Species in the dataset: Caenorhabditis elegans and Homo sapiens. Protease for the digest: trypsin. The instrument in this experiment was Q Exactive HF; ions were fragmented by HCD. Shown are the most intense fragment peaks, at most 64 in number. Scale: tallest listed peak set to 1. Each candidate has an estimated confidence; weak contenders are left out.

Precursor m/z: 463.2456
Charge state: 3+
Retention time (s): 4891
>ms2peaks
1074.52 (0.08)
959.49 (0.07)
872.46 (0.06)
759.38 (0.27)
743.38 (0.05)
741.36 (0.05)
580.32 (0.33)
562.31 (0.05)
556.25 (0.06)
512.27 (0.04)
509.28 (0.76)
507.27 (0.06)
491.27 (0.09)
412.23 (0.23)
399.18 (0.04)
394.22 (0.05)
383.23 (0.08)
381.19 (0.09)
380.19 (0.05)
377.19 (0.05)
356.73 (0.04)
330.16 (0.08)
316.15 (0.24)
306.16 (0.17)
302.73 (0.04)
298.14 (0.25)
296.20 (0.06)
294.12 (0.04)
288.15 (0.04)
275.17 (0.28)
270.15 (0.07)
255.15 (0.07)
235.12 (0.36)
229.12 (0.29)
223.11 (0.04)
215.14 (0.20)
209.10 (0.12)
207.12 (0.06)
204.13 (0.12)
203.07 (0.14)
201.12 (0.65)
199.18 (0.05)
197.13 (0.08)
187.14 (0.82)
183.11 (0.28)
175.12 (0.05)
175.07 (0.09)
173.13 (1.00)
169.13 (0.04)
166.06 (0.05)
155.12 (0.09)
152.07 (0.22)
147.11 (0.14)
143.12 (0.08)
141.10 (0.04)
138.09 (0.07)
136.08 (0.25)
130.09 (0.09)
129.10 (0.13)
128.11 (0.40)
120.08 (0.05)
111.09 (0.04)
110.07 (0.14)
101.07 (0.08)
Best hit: no reliable match